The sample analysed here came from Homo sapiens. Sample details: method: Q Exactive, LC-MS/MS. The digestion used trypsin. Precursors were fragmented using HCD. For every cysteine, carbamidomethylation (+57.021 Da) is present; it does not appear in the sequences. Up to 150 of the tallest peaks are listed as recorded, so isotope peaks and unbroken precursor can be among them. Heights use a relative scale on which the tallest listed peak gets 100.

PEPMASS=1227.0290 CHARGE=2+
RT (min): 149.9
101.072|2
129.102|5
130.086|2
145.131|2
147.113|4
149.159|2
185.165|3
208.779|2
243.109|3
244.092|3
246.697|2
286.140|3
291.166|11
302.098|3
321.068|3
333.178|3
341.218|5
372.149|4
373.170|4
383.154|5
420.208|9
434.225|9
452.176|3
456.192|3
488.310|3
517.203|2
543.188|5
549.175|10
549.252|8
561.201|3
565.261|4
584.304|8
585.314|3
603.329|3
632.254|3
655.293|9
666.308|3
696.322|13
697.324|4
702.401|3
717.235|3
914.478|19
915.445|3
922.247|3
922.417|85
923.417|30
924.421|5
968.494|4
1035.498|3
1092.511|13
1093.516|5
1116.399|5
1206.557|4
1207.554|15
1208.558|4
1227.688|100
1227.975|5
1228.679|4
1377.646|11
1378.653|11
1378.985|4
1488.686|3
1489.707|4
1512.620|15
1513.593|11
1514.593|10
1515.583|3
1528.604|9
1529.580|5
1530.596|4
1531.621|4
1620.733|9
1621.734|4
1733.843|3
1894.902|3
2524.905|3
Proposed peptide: ENGVCCLDQGIN[Deamidated]GLPEFEEGSK [fairly high]
Modifications: deamidation on N12; Chemical formula: C101H157N27O40S2; Calculated mass: 2452.0523 Da; Precursor mass error: -3.6 ppm; Bond coverage: 13 of 21; Source protein: Aldehyde oxidase (AOX1, Q06278); Species: Homo sapiens; Measured neutral mass: 2452.043 Da; Stretches of unproven order: E1-N2, G3-C6, D8-Q9, G10-I11, P15-E16, G20-S21
Ion assignments: y1 147.113 | y3 291.166 | y4 420.208 | y5 549.252 | y6 696.322 | y8 922.417 | y9 1035.498 | y10 1092.511 | y11 1207.554 | y13 1377.646 | y15 1620.733 | y16 1733.843 | b2 244.092 | b14 1531.621 | y1-H2O 129.102 | y1-NH3 130.086 | y14-NH3 1488.686 | b4-NH3 383.154 | b5-NH3 543.188 | b10-NH3 1116.399 | internal GIN[Deamidated] 286.140 | internal CC 321.068 | internal CLDQ 517.203 | internal CCLD 549.175 | internal PEFEE 632.254 | imm. Q 101.072 | y6 isotope 697.324 | y8 isotope 923.417 | y8 2nd isotope 924.421 | y10 isotope 1093.516 | y11 isotope 1208.558 | y13 isotope 1378.653 | y15 isotope 1621.734